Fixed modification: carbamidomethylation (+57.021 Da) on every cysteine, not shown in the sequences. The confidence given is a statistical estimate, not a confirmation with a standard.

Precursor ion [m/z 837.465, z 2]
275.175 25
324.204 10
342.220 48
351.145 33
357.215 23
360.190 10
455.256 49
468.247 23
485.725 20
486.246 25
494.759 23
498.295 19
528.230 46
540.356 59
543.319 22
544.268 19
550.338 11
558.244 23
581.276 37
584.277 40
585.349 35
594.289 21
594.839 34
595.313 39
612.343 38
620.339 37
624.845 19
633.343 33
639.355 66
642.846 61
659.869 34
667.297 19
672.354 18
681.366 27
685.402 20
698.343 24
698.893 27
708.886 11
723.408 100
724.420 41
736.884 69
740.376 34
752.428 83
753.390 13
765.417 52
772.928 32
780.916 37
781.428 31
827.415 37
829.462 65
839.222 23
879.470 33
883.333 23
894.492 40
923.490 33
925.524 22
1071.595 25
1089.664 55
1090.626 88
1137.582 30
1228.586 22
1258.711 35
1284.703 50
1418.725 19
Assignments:
639.36	y5+
752.43	y6+ +I
594.84	y10++
723.41	y12++ +KE
780.92	y13++ +D
357.22	b3+ +IDK
486.25	b4+ +E
672.35	b6+ +VS
698.89	b12++
1071.60	y9-H2O+
468.25	b4-H2O+
633.34	b11-H2O++
Top hit: IDKEVSHIIFTIMK, confident
Modified residues: none
Molecular formula: C77H128N18O21S
Theoretical neutral mass: 1672.9222 Da
Neutral mass: 1672.915 Da
Order not shown by the fragments: V5-S6, H7-I8, F10-I12, M13-K14

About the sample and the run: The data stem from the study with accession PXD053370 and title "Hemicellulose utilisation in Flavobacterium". Material from Flavobacterium sp. F52 was analysed. Sample details: strain: DSM2064 (UW101); material: whole cells; medium: minimal A medium with xyloglucan. Protease for the digest: trypsin. The instrument in this experiment was Orbitrap Fusion.